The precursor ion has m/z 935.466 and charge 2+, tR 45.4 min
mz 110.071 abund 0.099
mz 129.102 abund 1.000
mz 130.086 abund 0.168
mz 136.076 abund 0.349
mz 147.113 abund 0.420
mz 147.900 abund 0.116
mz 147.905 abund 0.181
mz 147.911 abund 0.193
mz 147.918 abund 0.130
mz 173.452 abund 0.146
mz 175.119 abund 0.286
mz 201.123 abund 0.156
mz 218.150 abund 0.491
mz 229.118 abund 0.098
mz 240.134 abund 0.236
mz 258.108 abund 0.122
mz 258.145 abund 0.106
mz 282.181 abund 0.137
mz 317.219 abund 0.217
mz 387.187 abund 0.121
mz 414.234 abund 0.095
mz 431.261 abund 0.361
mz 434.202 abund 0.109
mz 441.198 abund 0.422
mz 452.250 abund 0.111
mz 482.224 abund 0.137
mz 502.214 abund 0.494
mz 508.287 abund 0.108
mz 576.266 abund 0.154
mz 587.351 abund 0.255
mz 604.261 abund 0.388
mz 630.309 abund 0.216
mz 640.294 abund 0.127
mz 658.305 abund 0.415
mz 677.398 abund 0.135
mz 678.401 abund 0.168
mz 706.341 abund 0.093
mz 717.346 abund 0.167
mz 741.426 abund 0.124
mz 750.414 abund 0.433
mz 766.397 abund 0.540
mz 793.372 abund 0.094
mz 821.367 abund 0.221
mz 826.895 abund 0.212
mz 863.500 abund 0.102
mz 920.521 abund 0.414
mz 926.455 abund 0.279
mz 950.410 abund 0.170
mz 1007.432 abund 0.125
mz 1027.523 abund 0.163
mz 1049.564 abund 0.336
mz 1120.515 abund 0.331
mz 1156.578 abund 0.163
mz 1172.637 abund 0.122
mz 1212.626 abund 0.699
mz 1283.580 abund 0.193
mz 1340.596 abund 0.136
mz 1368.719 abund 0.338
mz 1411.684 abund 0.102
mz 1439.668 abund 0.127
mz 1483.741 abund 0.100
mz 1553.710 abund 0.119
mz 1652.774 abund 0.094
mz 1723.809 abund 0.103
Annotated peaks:
y(1) 147.11
y(2) 218.15
y(3) 317.22
y(4) 431.26
y(6) 587.35
y(7) 750.41
y(8) 863.50
y(9) 920.52
y(10) 1049.56
y(11) 1212.63
y(13) 1368.72
y(14) 1483.74
b(2) 258.15
b(3) 387.19
b(4) 502.21
b(6) 658.31
b(7) 821.37
b(8) 950.41
b(9) 1007.43
b(10) 1120.52
b(11) 1283.58
b(12) 1340.60
b(13) 1439.67
b(14) 1553.71
b(15) 1652.77
b(15)^2+ 826.90
b(16) 1723.81
y(1)-18 129.10
y(1)-17 130.09
y(2)-17 201.12
y(4)-17 414.23
y(9)-17^2+ 452.25
b(2)-18 240.13
b(6)-18 640.29
a(6) 630.31
a(7) 793.37
prec-18^2+ 926.46
internal-YGVN 434.20
Imm-Y 136.08
Likeliest peptide: KEEN[Deamidated]GVYEGIYGVNVAK
Confidence in the match: 99%
Theoretical neutral mass: 1868.9156 Da | Explained intensity: 69% | Source protein: Chemotaxis protein CheV (cheV, A0AA86E1B3) | Position in protein: 24-40 | Observed mass: 1868.917 Da | Order not fixed by the main ion series: K1-E2, G5-V6

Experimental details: Species in the dataset: Sulfurospirillum multivorans and Sulfurospirillum cavolei NBRC 109482. Sample conditions: material: cells; extract: crude extract, short SDS gel cleanup. The sample was digested using trypsin. The spectra come from Orbitrap Fusion, and fragmentation was by HCD.